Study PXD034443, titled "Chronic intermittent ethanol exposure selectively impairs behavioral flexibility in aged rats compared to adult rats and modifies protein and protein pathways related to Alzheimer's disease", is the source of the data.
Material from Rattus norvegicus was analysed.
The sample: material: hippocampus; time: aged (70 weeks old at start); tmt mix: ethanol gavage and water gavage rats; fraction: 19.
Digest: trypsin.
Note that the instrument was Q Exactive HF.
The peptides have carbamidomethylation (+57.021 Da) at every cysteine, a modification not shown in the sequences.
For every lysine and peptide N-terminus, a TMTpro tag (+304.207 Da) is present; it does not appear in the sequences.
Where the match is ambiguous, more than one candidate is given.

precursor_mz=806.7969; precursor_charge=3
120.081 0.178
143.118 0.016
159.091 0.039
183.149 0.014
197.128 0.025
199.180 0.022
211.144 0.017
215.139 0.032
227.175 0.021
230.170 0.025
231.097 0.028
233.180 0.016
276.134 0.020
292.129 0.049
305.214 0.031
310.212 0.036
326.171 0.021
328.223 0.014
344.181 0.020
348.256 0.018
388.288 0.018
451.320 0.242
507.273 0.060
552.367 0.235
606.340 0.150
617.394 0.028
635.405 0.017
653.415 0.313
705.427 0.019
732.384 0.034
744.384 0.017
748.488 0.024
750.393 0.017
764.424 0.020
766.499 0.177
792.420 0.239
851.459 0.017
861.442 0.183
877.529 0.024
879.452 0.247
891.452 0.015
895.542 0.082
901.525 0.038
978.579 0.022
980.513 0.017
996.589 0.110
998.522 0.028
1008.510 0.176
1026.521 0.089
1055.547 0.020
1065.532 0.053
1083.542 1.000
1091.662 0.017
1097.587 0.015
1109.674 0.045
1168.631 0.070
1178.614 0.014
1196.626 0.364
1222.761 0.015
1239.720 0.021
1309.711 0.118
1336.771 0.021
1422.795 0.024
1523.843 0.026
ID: SDVWSFGILLTELTTK
Probability correct: 0.99
Next best: none close
Chemical formula: C100[13C]14H182N20[15N]4O32; Monoisotopic mass: 2417.3703 Da; Share of listed intensity explained: 92%; Backbone bonds with an ion: 14 of 15; Protein: Proto-oncogene tyrosine-protein kinase Src (Src, Q9WUD9); Location: 446-461; Organism: Rattus norvegicus; Observed mass: 2417.369 Da; Residues the ladder does not order: S1-D2
Ion assignments:
b7	1083.54
b8	1196.63
y3	653.42
b5	879.45
y1	451.32
b4	792.42
y2	552.37
b5-H2O	861.44
F immonium	120.08
y4	766.50
b6-H2O	1008.51
b3	606.34
b9	1309.71
y6	996.59
b6	1026.52
y5	895.54
a8	1168.63
b2	507.27
b7-H2O	1065.53
int SFG	292.13
y7	1109.67
W immonium	159.09
int LLT-H2O	310.21
int LT	215.14
intact tag	305.21
a6	998.52
int TE	231.10
b11	1523.84
int LT-H2O	197.13
b10	1422.80
y5-H2O	877.53
y4-H2O	748.49
int IL-CO	199.18
y6-H2O	978.58
int LTE-H2O	326.17
int IL	227.18
int LTE	344.18
a4	764.42
a7	1055.55
y7-H2O	1091.66
y3-H2O	635.41
a5	851.46
y8	1222.76
b8-H2O	1178.61
int LLT	328.22